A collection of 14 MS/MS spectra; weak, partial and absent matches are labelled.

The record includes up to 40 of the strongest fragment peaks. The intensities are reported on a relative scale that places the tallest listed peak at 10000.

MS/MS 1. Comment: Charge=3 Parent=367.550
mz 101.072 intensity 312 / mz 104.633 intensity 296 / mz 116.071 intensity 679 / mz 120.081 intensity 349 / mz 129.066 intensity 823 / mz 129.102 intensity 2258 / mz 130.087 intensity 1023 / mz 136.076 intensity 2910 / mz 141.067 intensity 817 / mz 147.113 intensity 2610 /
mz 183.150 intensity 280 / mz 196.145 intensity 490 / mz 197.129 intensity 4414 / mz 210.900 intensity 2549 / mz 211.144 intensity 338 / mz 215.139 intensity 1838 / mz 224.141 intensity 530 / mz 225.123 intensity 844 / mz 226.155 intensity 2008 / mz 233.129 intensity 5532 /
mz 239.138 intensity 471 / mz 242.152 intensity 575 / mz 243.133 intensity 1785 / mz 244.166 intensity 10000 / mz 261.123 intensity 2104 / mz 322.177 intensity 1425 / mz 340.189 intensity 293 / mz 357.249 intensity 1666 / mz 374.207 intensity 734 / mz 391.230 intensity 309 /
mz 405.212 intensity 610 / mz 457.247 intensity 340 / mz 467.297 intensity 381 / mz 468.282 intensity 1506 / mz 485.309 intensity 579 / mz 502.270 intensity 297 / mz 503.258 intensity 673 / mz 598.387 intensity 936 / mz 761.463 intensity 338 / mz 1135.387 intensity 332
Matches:
1. ELPYLQLPK [99%]
Calculated monoisotopic mass: 1099.6277 Da
Explained intensity: 78%
Backbone bonds with an ion: 7 of 8
What each peak is:
| m/z | ion |
|---|---|
| 147.113 | y1 |
| 244.166 | y2 |
| 357.249 | y3 |
| 485.309 | y4 |
| 598.387 | y5 |
| 761.463 | y6 |
| 243.133 | b2 |
| 340.189 | b3 |
| 503.258 | b4 |
| 129.102 | y1-H2O |
| 130.087 | y1-NH3 |
| 226.155 | y2-H2O |
| 467.297 | y4-H2O |
| 468.282 | y4-NH3 |
| 225.123 | b2-H2O |
| 322.177 | b3-H2O |
| 215.139 | a2 |
| 183.150 | int LP-CO |
| 211.144 | int LP |
| 233.129 | int PY-CO |
| 242.152 | int LQ |
| 261.123 | int PY |
| 374.207 | int LPY |
| 405.212 | int YLQ |
| 502.270 | int PYLQ |
| 101.072 | immonium Q |
| 136.076 | immonium Y |

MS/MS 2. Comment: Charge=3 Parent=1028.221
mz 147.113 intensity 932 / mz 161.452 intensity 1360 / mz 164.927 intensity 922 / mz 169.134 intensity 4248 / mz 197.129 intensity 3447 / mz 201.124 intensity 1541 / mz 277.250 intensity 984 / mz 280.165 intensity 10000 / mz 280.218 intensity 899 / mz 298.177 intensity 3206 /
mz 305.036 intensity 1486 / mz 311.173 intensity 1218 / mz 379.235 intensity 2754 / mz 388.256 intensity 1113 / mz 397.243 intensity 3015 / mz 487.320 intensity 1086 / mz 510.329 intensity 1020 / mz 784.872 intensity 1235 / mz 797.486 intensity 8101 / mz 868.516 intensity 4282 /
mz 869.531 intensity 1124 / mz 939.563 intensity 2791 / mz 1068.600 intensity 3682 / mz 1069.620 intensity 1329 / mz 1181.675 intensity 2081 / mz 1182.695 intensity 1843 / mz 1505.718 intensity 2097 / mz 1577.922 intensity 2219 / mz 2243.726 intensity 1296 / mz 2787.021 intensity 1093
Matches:
1. IGM(ox)TQVFAENGDLIPVTVIEAAPNVVLQK [90%]
Calculated monoisotopic mass: 3081.6420 Da
Explained intensity: 63%
Backbone bonds with an ion: 9 of 28
What each peak is:
| m/z | ion |
|---|---|
| 147.113 | y1 |
| 388.256 | y3 |
| 487.320 | y4 |
| 797.486 | y7 |
| 868.516 | y8 |
| 939.563 | y9 |
| 1068.600 | y10 |
| 1181.675 | y11 |
| 1577.922 | y15 |
| 1505.718 | b14 |
| 280.165 | int PVT-H2O |
| 298.177 | int PVT |
| 397.243 | int PVTV |
| 510.329 | int PVTVI |

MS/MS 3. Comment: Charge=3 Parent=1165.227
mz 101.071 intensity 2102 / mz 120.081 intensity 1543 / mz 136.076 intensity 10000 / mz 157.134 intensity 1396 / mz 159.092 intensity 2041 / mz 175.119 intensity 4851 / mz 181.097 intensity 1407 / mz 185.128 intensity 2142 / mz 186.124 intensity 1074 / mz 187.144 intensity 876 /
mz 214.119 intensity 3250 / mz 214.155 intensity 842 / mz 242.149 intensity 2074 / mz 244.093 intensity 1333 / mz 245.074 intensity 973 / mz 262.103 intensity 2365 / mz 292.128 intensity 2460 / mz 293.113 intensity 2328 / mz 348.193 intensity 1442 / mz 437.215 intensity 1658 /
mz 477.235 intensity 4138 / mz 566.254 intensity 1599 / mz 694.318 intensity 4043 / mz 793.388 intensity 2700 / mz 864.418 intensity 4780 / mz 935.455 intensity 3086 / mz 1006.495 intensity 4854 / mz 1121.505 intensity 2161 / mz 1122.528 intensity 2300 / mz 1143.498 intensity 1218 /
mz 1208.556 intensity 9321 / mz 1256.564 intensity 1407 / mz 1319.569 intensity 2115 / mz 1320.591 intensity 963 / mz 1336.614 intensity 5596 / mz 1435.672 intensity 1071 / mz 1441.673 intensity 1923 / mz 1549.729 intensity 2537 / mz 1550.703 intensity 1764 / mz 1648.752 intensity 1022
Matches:
1. LAYEINDFRDGFYQIVNVQSDAAAVQEFDR [99%]
Calculated monoisotopic mass: 3492.6586 Da
Explained intensity: 83%
Backbone bonds with an ion: 17 of 29
What each peak is:
| m/z | ion |
|---|---|
| 175.119 | y1 |
| 437.215 | y3 |
| 566.254 | y4 |
| 694.318 | y5 |
| 793.388 | y6 |
| 864.418 | y7 |
| 935.455 | y8 |
| 1006.495 | y9 |
| 1121.505 | y10 |
| 1208.556 | y11 |
| 1336.614 | y12 |
| 1435.672 | y13 |
| 1549.729 | y14 |
| 185.128 | b2 |
| 348.193 | b3 |
| 477.235 | b4 |
| 1441.673 | b12 |
| 1319.569 | y12-NH3 |
| 157.134 | a2 |
| 186.124 | int VN-CO |
| 214.119 | int VN |
| 214.155 | int QI-CO |
| 242.149 | int QI |
| 292.128 | int YQ |
| 293.113 | int YE |
| 101.071 | immonium Q |
| 120.081 | immonium F |
| 136.076 | immonium Y |

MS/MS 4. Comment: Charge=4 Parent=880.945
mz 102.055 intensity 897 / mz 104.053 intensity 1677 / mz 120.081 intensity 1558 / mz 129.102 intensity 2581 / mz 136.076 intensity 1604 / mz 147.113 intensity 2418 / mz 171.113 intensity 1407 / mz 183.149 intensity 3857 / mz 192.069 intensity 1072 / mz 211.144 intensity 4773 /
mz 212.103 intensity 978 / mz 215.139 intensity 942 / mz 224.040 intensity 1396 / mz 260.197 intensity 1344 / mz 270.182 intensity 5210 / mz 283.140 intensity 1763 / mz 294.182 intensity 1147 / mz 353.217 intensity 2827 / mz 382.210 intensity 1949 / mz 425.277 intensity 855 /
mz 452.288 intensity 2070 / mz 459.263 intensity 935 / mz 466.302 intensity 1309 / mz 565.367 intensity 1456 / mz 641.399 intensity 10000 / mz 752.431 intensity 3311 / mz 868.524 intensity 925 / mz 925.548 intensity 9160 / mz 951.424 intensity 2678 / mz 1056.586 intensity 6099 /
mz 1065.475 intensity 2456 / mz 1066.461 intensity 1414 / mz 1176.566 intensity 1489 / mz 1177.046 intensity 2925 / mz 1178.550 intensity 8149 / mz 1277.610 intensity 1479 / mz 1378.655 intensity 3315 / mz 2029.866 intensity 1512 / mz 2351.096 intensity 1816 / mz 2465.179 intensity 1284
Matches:
1. LPITFVGPMENHDRSDNIGEEIMGVQPNAVLK [90%]
Calculated monoisotopic mass: 3519.7490 Da
Explained intensity: 56%
Backbone bonds with an ion: 8 of 31
What each peak is:
| m/z | ion |
|---|---|
| 147.113 | y1 |
| 260.197 | y2 |
| 641.399 | y6 |
| 868.524 | y8 |
| 925.548 | y9 |
| 1056.586 | y10 |
| 211.144 | b2 |
| 425.277 | b4 |
| 2465.179 | b22 |
| 129.102 | y1-H2O |
| 752.431 | y7-NH3 |
| 183.149 | a2 |
| 171.113 | int IG |
| 212.103 | int PN |
| 215.139 | int IT |
| 283.140 | int PNA |
| 382.210 | int GVQP |
| 459.263 | int PITF |
| 102.055 | immonium E |
| 104.053 | immonium M |
| 120.081 | immonium F |

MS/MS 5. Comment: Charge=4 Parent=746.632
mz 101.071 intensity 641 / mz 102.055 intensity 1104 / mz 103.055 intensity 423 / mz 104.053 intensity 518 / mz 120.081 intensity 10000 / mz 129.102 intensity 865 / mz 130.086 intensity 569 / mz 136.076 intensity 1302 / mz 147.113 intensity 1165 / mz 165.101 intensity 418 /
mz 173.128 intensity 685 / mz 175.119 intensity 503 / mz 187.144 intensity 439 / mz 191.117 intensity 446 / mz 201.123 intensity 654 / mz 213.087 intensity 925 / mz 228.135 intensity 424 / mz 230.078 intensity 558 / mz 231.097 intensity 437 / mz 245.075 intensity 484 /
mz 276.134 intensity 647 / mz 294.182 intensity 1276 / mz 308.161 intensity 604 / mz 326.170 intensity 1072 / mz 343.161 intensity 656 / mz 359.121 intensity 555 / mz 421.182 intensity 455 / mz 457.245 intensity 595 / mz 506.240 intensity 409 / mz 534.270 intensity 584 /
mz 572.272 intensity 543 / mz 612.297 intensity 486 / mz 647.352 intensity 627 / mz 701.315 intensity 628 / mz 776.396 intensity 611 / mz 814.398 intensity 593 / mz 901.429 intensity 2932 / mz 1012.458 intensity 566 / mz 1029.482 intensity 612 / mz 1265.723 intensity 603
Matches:
1. ETIANTLGRPLVLNDEAFQSIEDYFK [90%]
Calculated monoisotopic mass: 2982.4975 Da
Explained intensity: 85%
Backbone bonds with an ion: 10 of 25
What each peak is:
| m/z | ion |
|---|---|
| 147.113 | y1 |
| 294.182 | y2 |
| 457.245 | y3 |
| 572.272 | y4 |
| 701.315 | y5 |
| 814.398 | y6 |
| 901.429 | y7 |
| 1029.482 | y8 |
| 231.097 | b2 |
| 1265.723 | b12 |
| 129.102 | y1-H2O |
| 130.086 | y1-NH3 |
| 1012.458 | y8-NH3 |
| 506.240 | y8-H2O++ |
| 213.087 | b2-H2O |
| 326.170 | b3-H2O |
| 612.297 | b6-H2O |
| 102.055 | a1 |
| 173.128 | int SI-CO |
| 201.123 | int SI |
| 228.135 | int LN |
| 230.078 | int ND |
| 245.075 | int DE |
| 276.134 | int FQ |
| 343.161 | int LND |
| 359.121 | int NDE |
| 101.071 | immonium Q |
| 120.081 | immonium F |
| 136.076 | immonium Y |

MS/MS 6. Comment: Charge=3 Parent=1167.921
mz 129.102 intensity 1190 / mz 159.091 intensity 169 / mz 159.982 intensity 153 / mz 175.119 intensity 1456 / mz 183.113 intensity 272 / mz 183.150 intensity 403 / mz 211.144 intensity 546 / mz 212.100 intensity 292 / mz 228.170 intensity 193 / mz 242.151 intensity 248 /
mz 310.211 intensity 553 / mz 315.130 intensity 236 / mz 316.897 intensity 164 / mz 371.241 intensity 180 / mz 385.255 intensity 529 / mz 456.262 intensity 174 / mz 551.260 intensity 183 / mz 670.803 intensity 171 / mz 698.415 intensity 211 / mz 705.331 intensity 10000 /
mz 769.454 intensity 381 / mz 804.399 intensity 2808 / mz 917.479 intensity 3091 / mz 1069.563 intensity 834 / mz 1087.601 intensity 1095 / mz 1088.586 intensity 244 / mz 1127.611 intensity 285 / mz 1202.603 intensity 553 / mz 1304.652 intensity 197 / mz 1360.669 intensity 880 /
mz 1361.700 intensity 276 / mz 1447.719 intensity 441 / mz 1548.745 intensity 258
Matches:
1. VKWINAEEVTENNIAELTSGTDGIIVPGGFGDR [90%]
Calculated monoisotopic mass: 3500.7423 Da
Explained intensity: 81%
Backbone bonds with an ion: 12 of 32
What each peak is:
| m/z | ion |
|---|---|
| 175.119 | y1 |
| 551.260 | y5 |
| 705.331 | y7 |
| 804.399 | y8 |
| 917.479 | y9 |
| 1087.601 | y11 |
| 1202.603 | y12 |
| 1360.669 | y14 |
| 1447.719 | y15 |
| 1548.745 | y16 |
| 228.170 | b2 |
| 1069.563 | b9 |
| 211.144 | b2-NH3 |
| 310.211 | int IVP |
| 315.130 | int NAE |
| 159.091 | immonium W |

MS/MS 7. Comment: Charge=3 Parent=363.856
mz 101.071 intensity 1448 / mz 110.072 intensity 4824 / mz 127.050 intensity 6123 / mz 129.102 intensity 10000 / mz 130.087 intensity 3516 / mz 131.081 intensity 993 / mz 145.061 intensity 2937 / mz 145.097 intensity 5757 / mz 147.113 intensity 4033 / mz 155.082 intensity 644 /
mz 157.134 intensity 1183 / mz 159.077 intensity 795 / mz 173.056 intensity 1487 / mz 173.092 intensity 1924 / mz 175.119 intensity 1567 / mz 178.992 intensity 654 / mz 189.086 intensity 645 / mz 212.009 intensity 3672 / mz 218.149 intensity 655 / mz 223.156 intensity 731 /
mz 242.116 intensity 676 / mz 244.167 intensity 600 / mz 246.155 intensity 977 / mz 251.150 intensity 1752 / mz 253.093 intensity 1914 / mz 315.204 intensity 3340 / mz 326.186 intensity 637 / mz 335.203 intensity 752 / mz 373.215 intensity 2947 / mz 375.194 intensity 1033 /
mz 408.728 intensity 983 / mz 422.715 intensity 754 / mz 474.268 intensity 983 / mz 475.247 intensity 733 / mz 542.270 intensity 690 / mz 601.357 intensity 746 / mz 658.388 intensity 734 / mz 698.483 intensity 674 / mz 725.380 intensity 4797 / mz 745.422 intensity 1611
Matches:
1. GDTASGGTKPAK [99%]
Calculated monoisotopic mass: 1088.5462 Da
Explained intensity: 40%
Backbone bonds with an ion: 7 of 11
What each peak is:
| m/z | ion |
|---|---|
| 147.113 | y1 |
| 218.149 | y2 |
| 315.204 | y3 |
| 658.388 | y7 |
| 745.422 | y8 |
| 373.215 | y8++ |
| 408.728 | y9++ |
| 173.056 | b2 |
| 129.102 | y1-H2O |
| 130.087 | y1-NH3 |
| 145.061 | a2 |

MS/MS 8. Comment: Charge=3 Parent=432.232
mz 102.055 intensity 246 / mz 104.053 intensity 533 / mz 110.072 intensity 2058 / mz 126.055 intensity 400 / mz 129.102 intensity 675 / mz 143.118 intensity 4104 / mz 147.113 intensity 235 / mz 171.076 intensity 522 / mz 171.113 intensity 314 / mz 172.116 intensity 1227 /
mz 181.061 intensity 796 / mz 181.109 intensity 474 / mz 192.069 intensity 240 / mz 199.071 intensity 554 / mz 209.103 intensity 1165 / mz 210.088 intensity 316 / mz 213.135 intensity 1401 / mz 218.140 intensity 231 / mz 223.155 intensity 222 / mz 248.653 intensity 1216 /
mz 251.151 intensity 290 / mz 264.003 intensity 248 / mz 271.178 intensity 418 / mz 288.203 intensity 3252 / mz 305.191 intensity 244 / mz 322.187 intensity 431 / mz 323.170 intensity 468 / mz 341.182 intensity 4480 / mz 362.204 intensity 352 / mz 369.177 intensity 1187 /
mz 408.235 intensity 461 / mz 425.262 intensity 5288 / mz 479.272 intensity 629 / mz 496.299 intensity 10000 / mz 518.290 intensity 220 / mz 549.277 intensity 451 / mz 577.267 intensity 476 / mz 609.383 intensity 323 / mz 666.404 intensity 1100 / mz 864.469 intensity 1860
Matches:
1. KVMFAEAGVGTGK [90%]
Calculated monoisotopic mass: 1293.6751 Da
Explained intensity: 5%
Backbone bonds with an ion: 3 of 12
What each peak is:
| m/z | ion |
|---|---|
| 147.113 | y1 |
| 362.204 | y4 |
| 518.290 | y6 |
| 129.102 | y1-H2O |
| 102.055 | immonium E |
| 104.053 | immonium M |

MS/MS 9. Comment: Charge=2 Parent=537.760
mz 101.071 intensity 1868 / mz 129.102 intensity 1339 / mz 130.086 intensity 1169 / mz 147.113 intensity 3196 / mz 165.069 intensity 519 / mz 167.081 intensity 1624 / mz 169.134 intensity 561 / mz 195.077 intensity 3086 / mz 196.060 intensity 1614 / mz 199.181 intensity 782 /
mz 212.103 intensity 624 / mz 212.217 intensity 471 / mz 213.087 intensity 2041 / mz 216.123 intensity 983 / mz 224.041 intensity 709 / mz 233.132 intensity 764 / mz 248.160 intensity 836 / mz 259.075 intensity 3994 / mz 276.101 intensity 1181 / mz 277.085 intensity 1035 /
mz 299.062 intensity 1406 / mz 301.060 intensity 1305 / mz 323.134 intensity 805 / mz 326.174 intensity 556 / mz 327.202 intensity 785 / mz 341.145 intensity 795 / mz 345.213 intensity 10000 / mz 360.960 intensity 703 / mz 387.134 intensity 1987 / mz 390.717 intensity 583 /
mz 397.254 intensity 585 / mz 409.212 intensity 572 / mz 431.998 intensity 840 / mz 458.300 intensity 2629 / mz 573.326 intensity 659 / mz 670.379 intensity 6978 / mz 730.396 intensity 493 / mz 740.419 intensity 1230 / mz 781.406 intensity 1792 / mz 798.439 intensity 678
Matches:
1. EM(ox)QPDIPTK [99%]
Calculated monoisotopic mass: 1073.5063 Da
Explained intensity: 69%
Backbone bonds with an ion: 7 of 8
What each peak is:
| m/z | ion |
|---|---|
| 147.113 | y1 |
| 248.160 | y2 |
| 345.213 | y3 |
| 458.300 | y4 |
| 573.326 | y5 |
| 670.379 | y6 |
| 798.439 | y7 |
| 277.085 | b2 |
| 129.102 | y1-H2O |
| 130.086 | y1-NH3 |
| 327.202 | y3-H2O |
| 781.406 | y7-NH3 |
| 390.717 | y7-H2O++ |
| 213.087 | b2-CH4SO |
| 259.075 | b2-H2O |
| 341.145 | b3-CH4SO |
| 387.134 | b3-H2O |
| 276.101 | int M(ox)Q |
| 326.174 | int PDI |
| 101.071 | immonium Q |

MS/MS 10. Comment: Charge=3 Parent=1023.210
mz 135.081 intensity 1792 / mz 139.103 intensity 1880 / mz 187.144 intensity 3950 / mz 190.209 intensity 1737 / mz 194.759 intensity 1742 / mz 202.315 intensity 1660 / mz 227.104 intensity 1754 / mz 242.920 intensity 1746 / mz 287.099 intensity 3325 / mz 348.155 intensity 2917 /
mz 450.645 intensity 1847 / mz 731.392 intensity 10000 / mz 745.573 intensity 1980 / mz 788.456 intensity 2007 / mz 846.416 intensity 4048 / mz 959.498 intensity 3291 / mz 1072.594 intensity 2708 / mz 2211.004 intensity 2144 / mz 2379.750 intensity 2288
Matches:
1. AATGTIQNGVTVIVDGINGDVIIDPSAETVK [60%]
What each peak is:
| m/z | ion |
|---|---|
| 731.392 | y7 |
| 846.416 | y8 |
| 959.498 | y9 |
| 1072.594 | y10 |
| 287.099 | int NGD |

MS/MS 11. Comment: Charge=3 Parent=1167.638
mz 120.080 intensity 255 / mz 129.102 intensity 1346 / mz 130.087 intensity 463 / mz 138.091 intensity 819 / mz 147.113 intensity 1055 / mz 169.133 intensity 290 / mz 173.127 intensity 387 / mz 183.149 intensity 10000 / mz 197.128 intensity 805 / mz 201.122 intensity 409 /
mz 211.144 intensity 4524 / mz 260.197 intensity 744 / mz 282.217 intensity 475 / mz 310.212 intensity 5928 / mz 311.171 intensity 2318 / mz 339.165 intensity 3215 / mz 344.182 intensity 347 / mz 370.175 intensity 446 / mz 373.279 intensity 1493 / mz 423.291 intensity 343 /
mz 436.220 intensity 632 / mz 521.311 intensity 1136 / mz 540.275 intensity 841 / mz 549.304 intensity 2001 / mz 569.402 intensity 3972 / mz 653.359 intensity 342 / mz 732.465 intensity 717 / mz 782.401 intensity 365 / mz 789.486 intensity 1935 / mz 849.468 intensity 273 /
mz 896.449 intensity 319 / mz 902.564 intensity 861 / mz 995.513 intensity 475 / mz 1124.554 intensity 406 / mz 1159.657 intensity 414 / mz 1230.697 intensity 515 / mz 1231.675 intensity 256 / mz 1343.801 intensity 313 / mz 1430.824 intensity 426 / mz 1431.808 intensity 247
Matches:
1. (pyro)-QAGVPIVPGSQGIIENVEEAVSLANEIGYPIIIK [90%]
Calculated monoisotopic mass: 3499.8814 Da
Explained intensity: 45%
Backbone bonds with an ion: 10 of 33
What each peak is:
| m/z | ion |
|---|---|
| 147.113 | y1 |
| 260.197 | y2 |
| 373.279 | y3 |
| 1159.657 | y10 |
| 1230.697 | y11 |
| 1343.801 | y12 |
| 1430.824 | y13 |
| 339.165 | b4 |
| 436.220 | b5 |
| 549.304 | b6 |
| 129.102 | y1-H2O |
| 130.087 | y1-NH3 |
| 311.171 | a4 |
| 521.311 | a6 |
| 310.212 | int VPI |
| 370.175 | int PGSQ |
| 540.275 | int PGSQGI |

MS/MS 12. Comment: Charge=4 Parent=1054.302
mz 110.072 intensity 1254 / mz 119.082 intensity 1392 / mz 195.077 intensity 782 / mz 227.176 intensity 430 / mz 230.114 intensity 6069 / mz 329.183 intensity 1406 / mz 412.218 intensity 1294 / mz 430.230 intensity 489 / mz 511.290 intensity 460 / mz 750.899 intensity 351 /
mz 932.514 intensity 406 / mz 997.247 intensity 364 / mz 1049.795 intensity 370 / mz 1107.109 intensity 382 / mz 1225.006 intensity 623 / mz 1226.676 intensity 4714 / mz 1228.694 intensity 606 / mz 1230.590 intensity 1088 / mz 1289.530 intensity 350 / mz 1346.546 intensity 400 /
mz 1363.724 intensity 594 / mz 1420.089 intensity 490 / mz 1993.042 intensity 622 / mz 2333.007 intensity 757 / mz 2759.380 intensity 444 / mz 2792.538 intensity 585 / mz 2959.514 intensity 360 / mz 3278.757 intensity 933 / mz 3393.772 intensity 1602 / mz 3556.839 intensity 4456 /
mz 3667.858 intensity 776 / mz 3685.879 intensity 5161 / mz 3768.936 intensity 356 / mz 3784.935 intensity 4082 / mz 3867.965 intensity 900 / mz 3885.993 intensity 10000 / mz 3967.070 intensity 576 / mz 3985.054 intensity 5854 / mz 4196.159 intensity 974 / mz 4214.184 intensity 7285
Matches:
1. TQVTVEYDENNKPVRIDAIVISTQHHPEITLEQIQR [90%]
Calculated monoisotopic mass: 4213.1767 Da
Explained intensity: 85%
Backbone bonds with an ion: 11 of 35
What each peak is:
| m/z | ion |
|---|---|
| 1226.676 | y10 |
| 1363.724 | y11 |
| 750.899 | y12++ |
| 1107.109 | y19++ |
| 3278.757 | y28 |
| 3393.772 | y29 |
| 3556.839 | y30 |
| 3685.879 | y31 |
| 3784.935 | y32 |
| 3885.993 | y33 |
| 3985.054 | y34 |
| 1993.042 | y34++ |
| 230.114 | b2 |
| 329.183 | b3 |
| 430.230 | b4 |
| 3667.858 | y31-H2O |
| 3867.965 | y33-H2O |
| 3967.070 | y34-H2O |
| 412.218 | b4-H2O |
| 511.290 | b5-H2O |
| 1049.795 | p-H2O++++ |
| 4214.184 | p |
| 110.072 | immonium H |

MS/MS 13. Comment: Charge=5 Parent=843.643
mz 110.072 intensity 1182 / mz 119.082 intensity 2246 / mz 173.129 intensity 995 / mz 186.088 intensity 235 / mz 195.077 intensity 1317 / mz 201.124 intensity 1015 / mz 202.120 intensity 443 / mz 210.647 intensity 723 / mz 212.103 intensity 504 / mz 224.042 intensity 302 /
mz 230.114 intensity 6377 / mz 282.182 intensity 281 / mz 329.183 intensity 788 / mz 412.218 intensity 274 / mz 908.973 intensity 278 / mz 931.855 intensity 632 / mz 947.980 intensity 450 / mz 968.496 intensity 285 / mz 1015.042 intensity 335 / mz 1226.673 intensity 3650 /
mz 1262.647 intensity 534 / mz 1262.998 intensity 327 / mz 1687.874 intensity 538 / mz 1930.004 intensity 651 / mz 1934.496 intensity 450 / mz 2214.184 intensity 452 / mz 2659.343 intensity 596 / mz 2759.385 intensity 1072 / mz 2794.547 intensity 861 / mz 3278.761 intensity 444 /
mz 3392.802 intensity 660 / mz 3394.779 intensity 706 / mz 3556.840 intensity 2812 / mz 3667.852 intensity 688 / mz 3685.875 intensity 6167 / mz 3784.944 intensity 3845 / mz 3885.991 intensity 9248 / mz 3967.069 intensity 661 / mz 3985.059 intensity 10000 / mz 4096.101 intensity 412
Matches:
1. TQVTVEYDENNKPVRIDAIVISTQHHPEITLEQIQR [90%]
Calculated monoisotopic mass: 4213.1767 Da
Explained intensity: 82%
Backbone bonds with an ion: 11 of 35
What each peak is:
| m/z | ion |
|---|---|
| 1226.673 | y10 |
| 908.973 | y15++ |
| 1930.004 | y16 |
| 1015.042 | y17++ |
| 931.855 | y24+++ |
| 3278.761 | y28 |
| 3556.840 | y30 |
| 3685.875 | y31 |
| 3784.944 | y32 |
| 3885.991 | y33 |
| 3985.059 | y34 |
| 230.114 | b2 |
| 329.183 | b3 |
| 3667.852 | y31-H2O |
| 1934.496 | y33-H2O++ |
| 3967.069 | y34-H2O |
| 4096.101 | y35-NH3 |
| 212.103 | b2-H2O |
| 412.218 | b4-H2O |
| 202.120 | a2 |
| 173.129 | int VT-CO |
| 201.124 | int VT |
| 110.072 | immonium H |

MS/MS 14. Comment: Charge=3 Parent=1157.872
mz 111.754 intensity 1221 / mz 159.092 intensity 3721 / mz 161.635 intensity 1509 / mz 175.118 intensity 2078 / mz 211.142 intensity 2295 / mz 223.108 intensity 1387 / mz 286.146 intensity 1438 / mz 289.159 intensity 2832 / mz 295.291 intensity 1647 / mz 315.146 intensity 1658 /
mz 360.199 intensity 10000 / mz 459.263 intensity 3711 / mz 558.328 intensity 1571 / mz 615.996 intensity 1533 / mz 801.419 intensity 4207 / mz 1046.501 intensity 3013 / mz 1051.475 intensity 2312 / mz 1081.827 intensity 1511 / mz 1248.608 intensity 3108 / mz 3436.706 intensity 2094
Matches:
1. GKYDDNFPLVVWQTGSGTQSNMNMNEVVANR [90%]
Calculated monoisotopic mass: 3470.5983 Da
Explained intensity: 69%
Backbone bonds with an ion: 8 of 30
What each peak is:
| m/z | ion |
|---|---|
| 175.118 | y1 |
| 289.159 | y2 |
| 360.199 | y3 |
| 459.263 | y4 |
| 558.328 | y5 |
| 801.419 | y7 |
| 1046.501 | y9 |
| 1248.608 | b11 |
| 211.142 | int PL |
| 159.092 | immonium W |

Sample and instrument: Source species: Bacillus subtilis subsp. subtilis str. 168. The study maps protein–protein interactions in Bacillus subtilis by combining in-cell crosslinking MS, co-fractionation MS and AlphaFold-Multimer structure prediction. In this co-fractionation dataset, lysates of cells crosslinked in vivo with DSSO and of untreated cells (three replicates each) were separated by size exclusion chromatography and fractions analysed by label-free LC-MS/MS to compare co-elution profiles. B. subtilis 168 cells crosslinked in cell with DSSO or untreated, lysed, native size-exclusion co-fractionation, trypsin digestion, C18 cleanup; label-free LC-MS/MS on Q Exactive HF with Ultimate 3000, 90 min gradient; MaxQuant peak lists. Peptides were generated by digestion with trypsin.